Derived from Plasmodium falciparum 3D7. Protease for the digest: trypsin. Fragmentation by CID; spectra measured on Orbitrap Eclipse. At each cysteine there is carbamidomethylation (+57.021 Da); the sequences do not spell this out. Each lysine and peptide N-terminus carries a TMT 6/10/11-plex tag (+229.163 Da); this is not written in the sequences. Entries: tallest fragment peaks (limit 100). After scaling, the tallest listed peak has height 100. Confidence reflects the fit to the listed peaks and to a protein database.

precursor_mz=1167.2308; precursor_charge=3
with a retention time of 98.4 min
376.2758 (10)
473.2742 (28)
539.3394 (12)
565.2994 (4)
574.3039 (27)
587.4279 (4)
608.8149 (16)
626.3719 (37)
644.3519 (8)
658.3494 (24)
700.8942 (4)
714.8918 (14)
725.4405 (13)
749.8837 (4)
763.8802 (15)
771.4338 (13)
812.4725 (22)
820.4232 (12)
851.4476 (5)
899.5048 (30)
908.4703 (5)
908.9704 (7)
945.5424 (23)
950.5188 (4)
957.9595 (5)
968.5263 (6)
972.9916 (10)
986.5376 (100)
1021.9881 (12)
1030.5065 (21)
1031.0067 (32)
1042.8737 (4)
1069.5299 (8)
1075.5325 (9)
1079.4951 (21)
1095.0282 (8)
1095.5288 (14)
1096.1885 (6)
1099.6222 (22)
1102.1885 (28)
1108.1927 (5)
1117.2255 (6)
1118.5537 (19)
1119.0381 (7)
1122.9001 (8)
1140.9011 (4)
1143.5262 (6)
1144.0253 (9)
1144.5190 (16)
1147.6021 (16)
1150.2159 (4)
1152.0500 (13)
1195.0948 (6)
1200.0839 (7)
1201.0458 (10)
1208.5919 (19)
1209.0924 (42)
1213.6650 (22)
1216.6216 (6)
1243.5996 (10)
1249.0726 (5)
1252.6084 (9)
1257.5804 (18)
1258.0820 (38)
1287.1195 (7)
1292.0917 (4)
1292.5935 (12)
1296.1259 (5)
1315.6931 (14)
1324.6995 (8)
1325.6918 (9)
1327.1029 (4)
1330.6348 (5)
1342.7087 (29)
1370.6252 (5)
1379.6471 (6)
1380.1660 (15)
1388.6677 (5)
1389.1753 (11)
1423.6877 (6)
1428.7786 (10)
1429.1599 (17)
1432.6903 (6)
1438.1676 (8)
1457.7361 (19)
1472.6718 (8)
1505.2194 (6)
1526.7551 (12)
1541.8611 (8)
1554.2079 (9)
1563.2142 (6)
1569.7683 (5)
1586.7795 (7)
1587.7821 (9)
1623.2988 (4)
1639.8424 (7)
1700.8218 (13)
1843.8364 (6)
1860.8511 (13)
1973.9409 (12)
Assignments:
| m/z | ion |
|---|---|
| 376.2758 | y1 |
| 473.2742 | b4++ |
| 539.3394 | y2 |
| 565.2994 | b6-H2O++ |
| 574.3039 | b6++ |
| 587.4279 | b1 |
| 608.8149 | b7-H3PO4++ |
| 626.3719 | y3 |
| 658.3494 | b8-H3PO4++ |
| 714.8918 | b9-H3PO4++ |
| 725.4405 | y4 |
| 763.8802 | b9++ |
| 771.4338 | b10-H3PO4++ |
| 812.4725 | y5 |
| 820.4232 | b10++ |
| 851.4476 | b11-H3PO4++ |
| 899.5048 | y6 |
| 908.4703 | b12-H3PO4++ |
| 908.9704 | b12-H3PO4++ iso1 |
| 945.5424 | b4 |
| 968.5263 | y7-H2O |
| 972.9916 | b13-H3PO4++ |
| 986.5376 | y7 |
| 1021.9881 | b13++ |
| 1030.5065 | b14-H3PO4++ |
| 1031.0067 | b14-H3PO4++ iso1 |
| 1079.4951 | b14++ |
| 1095.0282 | b15-H3PO4++ |
| 1095.5288 | b15-H3PO4++ iso1 |
| 1099.6222 | y8 |
| 1144.0253 | b15++ |
| 1144.5190 | b15++ iso1 |
| 1147.6021 | b6 |
| 1152.0500 | b16-H3PO4++ |
| 1201.0458 | b16++ |
| 1208.5919 | b17-H3PO4++ |
| 1209.0924 | b17-H3PO4++ iso1 |
| 1213.6650 | y9 |
| 1216.6216 | b7-H3PO4 |
| 1249.0726 | b17-NH3++ |
| 1257.5804 | b17++ |
| 1258.0820 | b17++ iso1 |
| 1292.0917 | b18-H2O++ |
| 1292.5935 | b18-NH3++ |
| 1315.6931 | b8-H3PO4 |
| 1324.6995 | y10-H2O |
| 1325.6918 | y10-NH3 |
| 1342.7087 | y10 |
| 1388.6677 | b21-H3PO4++ |
| 1389.1753 | b21-H3PO4++ iso1 |
| 1428.7786 | b9-H3PO4 |
| 1429.1599 | b21-NH3++ |
| 1457.7361 | y11 |
| 1472.6718 | b22-NH3++ |
| 1526.7551 | b9 |
| 1541.8611 | b10-H3PO4 |
| 1554.2079 | b23-NH3++ |
| 1586.7795 | y12 |
| 1587.7821 | y12 iso1 |
| 1639.8424 | b10 |
| 1700.8218 | y13 |
| 1843.8364 | y14-NH3 |
| 1860.8511 | y14 |
| 1973.9409 | y15 |
First choice: KNEDSDS[Phospho]VILCNEDENISSSVSYK, 98%
Mods: phosphorylation on S7; Monoisotopic mass: 3498.6682 Da; Precursor error: +0.7 ppm; Share of listed intensity explained: 80%; Bonds covered: 18 of 23; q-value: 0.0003; Species: Plasmodium falciparum; Neutral mass: 3498.671 Da